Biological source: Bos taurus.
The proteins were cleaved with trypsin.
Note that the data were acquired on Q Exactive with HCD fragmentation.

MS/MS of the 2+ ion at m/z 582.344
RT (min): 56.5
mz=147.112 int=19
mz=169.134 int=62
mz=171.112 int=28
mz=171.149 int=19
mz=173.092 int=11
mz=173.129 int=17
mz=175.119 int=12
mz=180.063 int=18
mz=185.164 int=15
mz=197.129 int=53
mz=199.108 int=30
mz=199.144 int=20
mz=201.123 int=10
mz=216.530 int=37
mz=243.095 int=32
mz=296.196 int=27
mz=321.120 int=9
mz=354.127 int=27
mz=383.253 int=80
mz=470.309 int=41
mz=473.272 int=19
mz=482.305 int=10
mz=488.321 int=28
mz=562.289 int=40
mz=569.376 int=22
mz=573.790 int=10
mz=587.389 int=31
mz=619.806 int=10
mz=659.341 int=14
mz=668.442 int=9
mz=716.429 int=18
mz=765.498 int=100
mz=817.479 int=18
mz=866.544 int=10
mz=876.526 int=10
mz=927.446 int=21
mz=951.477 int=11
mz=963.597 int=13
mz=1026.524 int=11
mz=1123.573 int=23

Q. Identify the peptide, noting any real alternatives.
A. EAPTPVVPVVR
Confidence: 0.99

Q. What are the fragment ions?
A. {"765.498": "y7", "383.253": "y7²⁺", "470.309": "y4", "296.196": "PVV internal", "569.376": "y5", "963.597": "y9", "175.119": "y1", "173.092": "a2", "482.305": "y9²⁺", "866.544": "y8", "668.442": "y6"}

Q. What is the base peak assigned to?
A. For m/z 765.498, the assignment is y7: the last 7 residues (PVVPVVR), charge 1+.